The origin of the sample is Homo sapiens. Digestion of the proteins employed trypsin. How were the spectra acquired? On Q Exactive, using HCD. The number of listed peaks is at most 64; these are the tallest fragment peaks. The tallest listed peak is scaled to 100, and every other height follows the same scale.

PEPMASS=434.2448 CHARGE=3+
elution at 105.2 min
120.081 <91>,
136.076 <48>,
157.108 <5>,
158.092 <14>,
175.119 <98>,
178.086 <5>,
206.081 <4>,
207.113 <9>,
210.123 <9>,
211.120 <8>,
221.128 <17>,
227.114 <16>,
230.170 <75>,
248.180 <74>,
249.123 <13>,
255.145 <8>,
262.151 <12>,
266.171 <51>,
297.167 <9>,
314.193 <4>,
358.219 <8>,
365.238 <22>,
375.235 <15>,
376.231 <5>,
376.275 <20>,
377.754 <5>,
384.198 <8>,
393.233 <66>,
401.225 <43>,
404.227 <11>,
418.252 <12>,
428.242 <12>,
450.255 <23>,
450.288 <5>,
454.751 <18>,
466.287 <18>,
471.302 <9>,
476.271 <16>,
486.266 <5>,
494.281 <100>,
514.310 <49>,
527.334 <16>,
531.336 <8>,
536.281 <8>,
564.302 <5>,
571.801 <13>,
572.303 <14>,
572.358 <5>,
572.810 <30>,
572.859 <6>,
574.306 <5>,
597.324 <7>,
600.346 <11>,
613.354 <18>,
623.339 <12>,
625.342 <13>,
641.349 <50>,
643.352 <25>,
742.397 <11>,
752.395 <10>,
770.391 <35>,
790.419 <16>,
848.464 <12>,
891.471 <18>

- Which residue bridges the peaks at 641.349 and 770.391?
  The separation is 129.042, consistent with glutamate (E) at residue mass 129.043.

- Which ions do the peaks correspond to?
  Imm-F (120.081), Imm-Y (136.076), y1-H2O+ (157.108), y1-NH3+ (158.092), y1+ (175.119), int(TF-CO) (221.128), tag ion (230.170), int(TF) (249.123), y4++ (266.171), y2-NH3+ (314.193), a1+ (365.238), b1+ (393.233), y3-NH3+ (401.225), y6++ (404.227), y3+ (418.252), parent-H2O+++ (428.242), y7++ (454.751), a2+ (466.287), b2-H2O+ (476.271), int(ELSR) (486.266), b2+ (494.281), y4-NH3+ (514.310), y4+ (531.336), a3+ (613.354), b3-H2O+ (623.339), b3+ (641.349), y5-NH3+ (643.352), a4+ (742.397), b4+ (770.391), y6-NH3+ (790.419), y7-NH3+ (891.471)

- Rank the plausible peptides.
  [+229.1629]-YTFELSRR [0.99]

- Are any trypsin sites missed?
  Missed cleavages: 1; C-terminal to R7.

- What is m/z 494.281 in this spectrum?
  You are looking at b2+ at m/z 494.281, which corresponds to the first 2 residues (YT), charge 1+.

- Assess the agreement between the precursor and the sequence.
  By calculation the m/z is 434.2452, which means an error of -1.0 ppm.